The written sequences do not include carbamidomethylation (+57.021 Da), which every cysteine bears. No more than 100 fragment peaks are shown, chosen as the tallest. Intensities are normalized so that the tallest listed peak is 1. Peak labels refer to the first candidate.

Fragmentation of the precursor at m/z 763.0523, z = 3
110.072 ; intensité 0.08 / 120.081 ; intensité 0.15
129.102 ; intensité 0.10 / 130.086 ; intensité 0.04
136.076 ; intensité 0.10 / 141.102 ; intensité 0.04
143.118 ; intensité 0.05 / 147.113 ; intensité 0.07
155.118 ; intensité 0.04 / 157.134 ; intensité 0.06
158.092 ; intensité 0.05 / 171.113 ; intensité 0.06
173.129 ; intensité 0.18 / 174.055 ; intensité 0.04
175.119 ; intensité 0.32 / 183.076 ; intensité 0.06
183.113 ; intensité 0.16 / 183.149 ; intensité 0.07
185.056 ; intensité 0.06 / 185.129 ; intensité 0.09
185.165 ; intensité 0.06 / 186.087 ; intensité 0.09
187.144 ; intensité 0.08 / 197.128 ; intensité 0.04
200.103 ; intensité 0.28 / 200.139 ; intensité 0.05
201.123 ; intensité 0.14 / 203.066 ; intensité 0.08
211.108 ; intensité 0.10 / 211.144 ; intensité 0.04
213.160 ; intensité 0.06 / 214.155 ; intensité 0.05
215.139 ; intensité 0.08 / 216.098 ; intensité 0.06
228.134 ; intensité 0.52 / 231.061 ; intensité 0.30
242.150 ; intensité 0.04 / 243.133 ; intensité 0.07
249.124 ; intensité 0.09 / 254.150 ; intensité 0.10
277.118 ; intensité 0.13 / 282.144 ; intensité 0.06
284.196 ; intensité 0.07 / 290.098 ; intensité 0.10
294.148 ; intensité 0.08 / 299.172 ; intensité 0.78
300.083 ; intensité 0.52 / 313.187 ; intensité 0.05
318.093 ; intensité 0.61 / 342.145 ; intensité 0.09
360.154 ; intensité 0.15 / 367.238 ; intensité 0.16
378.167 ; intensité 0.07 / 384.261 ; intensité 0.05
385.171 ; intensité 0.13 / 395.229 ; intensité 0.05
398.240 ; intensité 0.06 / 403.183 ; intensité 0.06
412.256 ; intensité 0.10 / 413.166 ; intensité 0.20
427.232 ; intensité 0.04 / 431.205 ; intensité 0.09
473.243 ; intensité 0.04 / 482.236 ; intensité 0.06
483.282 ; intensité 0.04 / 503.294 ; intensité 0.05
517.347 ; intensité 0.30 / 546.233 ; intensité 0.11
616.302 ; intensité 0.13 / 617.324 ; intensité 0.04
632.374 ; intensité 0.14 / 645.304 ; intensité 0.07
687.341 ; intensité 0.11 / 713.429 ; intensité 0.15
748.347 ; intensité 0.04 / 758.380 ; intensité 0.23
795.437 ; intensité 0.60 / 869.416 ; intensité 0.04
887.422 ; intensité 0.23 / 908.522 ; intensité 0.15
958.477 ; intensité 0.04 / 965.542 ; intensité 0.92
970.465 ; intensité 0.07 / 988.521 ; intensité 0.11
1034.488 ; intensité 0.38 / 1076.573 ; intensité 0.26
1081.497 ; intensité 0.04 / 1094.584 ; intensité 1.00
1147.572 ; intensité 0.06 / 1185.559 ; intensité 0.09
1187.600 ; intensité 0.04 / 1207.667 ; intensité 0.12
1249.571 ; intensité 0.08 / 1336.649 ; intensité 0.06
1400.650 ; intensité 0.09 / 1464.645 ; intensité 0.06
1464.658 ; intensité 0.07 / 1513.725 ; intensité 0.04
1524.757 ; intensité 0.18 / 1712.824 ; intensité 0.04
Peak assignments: imm(H) = 110.072, y1-H2O = 129.102, y1-NH3 = 130.086, y1 = 147.113, a2 = 200.139, b2-NH3 = 211.108, b2 = 228.134, y2-NH3 = 277.118, b3-NH3 = 282.144, ALV internal = 284.196, y2 = 294.148, b3 = 299.172, AQI internal = 313.187, a4 = 384.261, b4-NH3 = 395.229, NALV internal = 398.240, b4 = 412.256, y3 = 431.205, y4-CH4SO = 482.236, y4 = 546.233, y5 = 645.304, y18^3 = 687.341, y6 = 758.380, y7-H2O = 869.416, y7 = 887.422, y8-CH4SO = 970.465, y10-CH4SO = 1185.559, y12-CH4SO = 1400.650, y12 = 1464.645, y13-CH4SO = 1513.725, y15-CH4SO = 1712.824
Likeliest peptide: LNALVAQISQSQM[Oxidation]ELVDHM[Oxidation]K (almost certain, 99%)
Chemical formula: C96H163N27O33S2; Calculated monoisotopic mass: 2286.1348 Da; Precursor neutral mass: 2286.135 Da; Order not shown by the fragments: L1-N2, V5-I8, S9-M13

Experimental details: Organisms in this study: Spodoptera frugiperda and Trichoplusia ni. The sample: strain: Sf21; material: cells; extract: tryptic peptides, high pH reversed-phase prefractionated; method: MaxQuant Andromeda peak list, HCD FTMS. Digest: trypsin. These are deconvoluted peaks, so an ion of higher charge, the precursor included, can appear at its 1+ m/z.